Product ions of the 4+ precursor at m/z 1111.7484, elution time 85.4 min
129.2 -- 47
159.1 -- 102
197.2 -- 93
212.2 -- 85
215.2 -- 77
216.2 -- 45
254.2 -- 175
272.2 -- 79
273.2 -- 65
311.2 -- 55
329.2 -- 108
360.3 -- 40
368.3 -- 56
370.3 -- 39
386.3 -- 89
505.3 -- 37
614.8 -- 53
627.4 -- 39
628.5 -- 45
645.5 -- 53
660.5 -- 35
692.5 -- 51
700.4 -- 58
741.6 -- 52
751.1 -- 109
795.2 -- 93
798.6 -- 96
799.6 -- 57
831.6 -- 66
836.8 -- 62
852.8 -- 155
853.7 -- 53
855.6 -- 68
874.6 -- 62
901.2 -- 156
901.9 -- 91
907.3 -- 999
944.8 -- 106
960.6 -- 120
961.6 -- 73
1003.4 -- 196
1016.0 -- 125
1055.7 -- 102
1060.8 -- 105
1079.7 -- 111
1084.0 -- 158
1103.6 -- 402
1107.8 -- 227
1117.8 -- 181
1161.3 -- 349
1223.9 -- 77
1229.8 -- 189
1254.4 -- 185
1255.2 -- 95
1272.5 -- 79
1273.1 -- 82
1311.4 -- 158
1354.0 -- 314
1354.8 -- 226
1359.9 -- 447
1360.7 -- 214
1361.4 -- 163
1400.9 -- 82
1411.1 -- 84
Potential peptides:
- [+42.0106]-ATGGGPFEEVMHDQDLPNWSNDSVDDRLNNMEWGGQQKK 99%
Formula: C188H279N55O67S2; Monoisotopic mass: 4442.9557 Da; Explained intensity: 47%; Cleavages seen: 18 of 38; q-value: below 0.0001; From protein: Pericentriolar material 1 protein (Pcm1, Q9R0L6); Protein positions: 2-40; Residues whose order the peaks leave open: A1-T2, P6-F7, E8-D15, D22-D25, R27-L28, N29-M31, G34-K39
Fragment matches:
159.1 → Imm-W
197.2 → b2-H2O
215.2 → b2
254.2 → b3-H2O
272.2 → b3
311.2 → b4-H2O
329.2 → b4
368.3 → b5-H2O
386.3 → b5 or y3-NH3
627.4 → y6-H2O
645.5 → y6
660.5 → y11(2+)
795.2 → y13(2+)
831.6 → y7
852.8 → y14(2+)
874.6 → y22(3+)
944.8 → y24(3+)
960.6 → y8
961.6 → y8+i
1060.8 → y18(2+)
1103.6 → y28-H2O(3+)
1117.8 → y19(2+)
1161.3 → y20(2+)
1254.4 → y21(2+)
1272.5 → y32(3+)
1311.4 → y22(2+)
1354.0 → y34(3+)
1359.9 → y23(2+)
1411.1 → y37(3+)

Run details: The origin of the sample is Mus musculus. Digestion: trypsin. Instrument used: Orbitrap Fusion. Fragmentation used: HCD. The fragment scans are low resolution (about ±0.5 m/z).